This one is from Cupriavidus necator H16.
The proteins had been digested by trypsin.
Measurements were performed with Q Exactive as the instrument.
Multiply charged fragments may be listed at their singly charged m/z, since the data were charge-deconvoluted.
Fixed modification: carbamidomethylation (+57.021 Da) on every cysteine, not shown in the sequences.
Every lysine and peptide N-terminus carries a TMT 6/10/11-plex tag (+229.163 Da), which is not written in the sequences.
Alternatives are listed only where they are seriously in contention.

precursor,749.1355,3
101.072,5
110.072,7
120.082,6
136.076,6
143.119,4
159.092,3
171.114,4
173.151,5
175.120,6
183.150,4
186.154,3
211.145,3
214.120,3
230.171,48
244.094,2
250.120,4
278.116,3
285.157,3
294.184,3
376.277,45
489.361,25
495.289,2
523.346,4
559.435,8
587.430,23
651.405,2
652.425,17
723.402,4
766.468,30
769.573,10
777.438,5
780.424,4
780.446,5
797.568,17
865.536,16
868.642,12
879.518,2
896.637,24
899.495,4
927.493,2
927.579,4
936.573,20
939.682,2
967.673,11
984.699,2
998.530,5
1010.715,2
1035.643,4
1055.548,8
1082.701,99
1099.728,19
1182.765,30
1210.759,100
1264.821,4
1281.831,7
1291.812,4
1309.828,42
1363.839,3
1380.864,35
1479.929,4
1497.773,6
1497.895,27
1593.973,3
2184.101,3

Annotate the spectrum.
[(376.28, "y1 +K"), (489.36, "y2 +L"), (652.43, "y3 +Y"), (766.47, "y4 +N"), (865.54, "y5 +V"), (936.57, "y6 +A"), (1035.64, "y7 +V"), (587.43, "b1 +K"), (797.57, "b3 +PL"), (896.64, "b4 +V"), (967.67, "b5 +A"), (1082.70, "b6 +D"), (1210.76, "b7 +Q"), (1309.83, "b8 +V"), (1380.86, "b9 +A"), (1479.93, "b10 +V"), (1593.97, "b11 +N"), (1291.81, "b8-H2O"), (1363.84, "b9-NH3"), (559.44, "a1"), (769.57, "a3"), (868.64, "a4"), (939.68, "a5"), (1182.77, "a7"), (1281.83, "a8"), (143.12, "internal VA-CO"), (171.11, "internal VA"), (183.15, "internal PL-CO"), (211.15, "internal PL"), (214.12, "internal VN"), (244.09, "internal DQ"), (250.12, "internal NY-CO"), (278.12, "internal NY"), (285.16, "internal AVN"), (101.07, "immonium Q"), (136.08, "immonium Y"), (230.17, "whole tag")]

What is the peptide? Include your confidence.
  KPLVADQVAVNYLK | firm

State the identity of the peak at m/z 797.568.
mz=797.568; ion=b3; description=the first 3 residues (KPL), charge 1+

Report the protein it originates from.
Alkylhydroperoxidase (H16_A0906, Q0KD69), residues 103 to 116.

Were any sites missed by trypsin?
None were missed.